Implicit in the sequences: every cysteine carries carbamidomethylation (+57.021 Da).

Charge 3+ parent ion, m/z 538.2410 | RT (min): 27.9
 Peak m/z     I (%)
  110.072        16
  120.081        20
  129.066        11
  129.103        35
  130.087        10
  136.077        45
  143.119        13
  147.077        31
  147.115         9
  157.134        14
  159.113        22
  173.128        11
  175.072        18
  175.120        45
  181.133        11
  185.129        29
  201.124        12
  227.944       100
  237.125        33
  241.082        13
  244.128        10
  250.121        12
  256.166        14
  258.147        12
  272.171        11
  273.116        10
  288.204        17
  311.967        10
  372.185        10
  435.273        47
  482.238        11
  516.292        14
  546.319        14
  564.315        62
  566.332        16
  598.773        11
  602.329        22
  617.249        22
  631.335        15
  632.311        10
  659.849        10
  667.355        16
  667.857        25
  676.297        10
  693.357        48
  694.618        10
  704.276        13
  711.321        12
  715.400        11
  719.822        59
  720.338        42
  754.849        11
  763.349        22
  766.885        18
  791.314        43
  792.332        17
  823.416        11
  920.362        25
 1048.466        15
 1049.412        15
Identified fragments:
y1+ +R: 175.120
y2+ +L: 288.204
y3+ +F: 435.273
y4+ +E: 564.315
y5+ +E: 693.357
y11++: 719.822
y12++ +S: 763.349
b2+ +SS: 175.072
b6+: 676.297
b7+ +D: 791.314
b8+ +E: 920.362
b9+ +E: 1049.412
y8-H2O+: 1048.466
y11-NH3++: 711.321
a2+: 147.077
F immonium: 120.081
Proposed peptide: SSSREEDEEEFLR (confidence 99%)
Modifications: none | Error: -0.1 ppm | Bond coverage: 9 of 12 | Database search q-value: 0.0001

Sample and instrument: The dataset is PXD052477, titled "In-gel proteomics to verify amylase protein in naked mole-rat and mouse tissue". Species listed for the study: Mus musculus and Heterocephalus glaber. Conditions of this sample: extract: in-gel tryptic digest. Peptides were produced with trypsin as the protease. Run on Orbitrap Exploris 480, fragmented with HCD.